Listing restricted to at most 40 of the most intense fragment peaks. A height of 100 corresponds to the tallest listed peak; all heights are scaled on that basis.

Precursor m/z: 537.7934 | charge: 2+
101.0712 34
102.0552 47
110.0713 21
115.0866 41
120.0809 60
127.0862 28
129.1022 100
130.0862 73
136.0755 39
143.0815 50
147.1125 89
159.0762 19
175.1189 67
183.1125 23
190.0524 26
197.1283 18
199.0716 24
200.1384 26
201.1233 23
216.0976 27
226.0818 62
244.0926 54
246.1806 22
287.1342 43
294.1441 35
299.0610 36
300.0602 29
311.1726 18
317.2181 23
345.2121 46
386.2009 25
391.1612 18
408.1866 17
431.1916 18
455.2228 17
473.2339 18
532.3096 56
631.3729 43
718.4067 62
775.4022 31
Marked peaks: 147.1125 is y1; 246.1806 is y2; 317.2181 is y3; 532.3096 is y5; 631.3729 is y6; 718.4067 is y7; 244.0926 is b2; 129.1022 is y1-H2O; 130.0862 is y1-NH3; 226.0818 is b2-H2O; 102.0552 is a1; 216.0976 is a2; 287.1342 is int(TNA); 386.2009 is int(VTNA)
Sequence: ENLSVTNAVK 99%
PTMs: none
Calculated monoisotopic mass: 1073.5717 Da
Precursor error: +0.5 ppm
Species: Phaeodactylum tricornutum

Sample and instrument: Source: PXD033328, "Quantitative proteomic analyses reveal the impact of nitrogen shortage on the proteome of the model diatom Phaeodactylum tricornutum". Sampled organism(s): Phaeodactylum tricornutum. Conditions of this sample: strain: Pt1 CCMP2561; material: cells; time: 7 days. Proteolysis was carried out with trypsin. How were the spectra acquired? On Q Exactive HF, using HCD.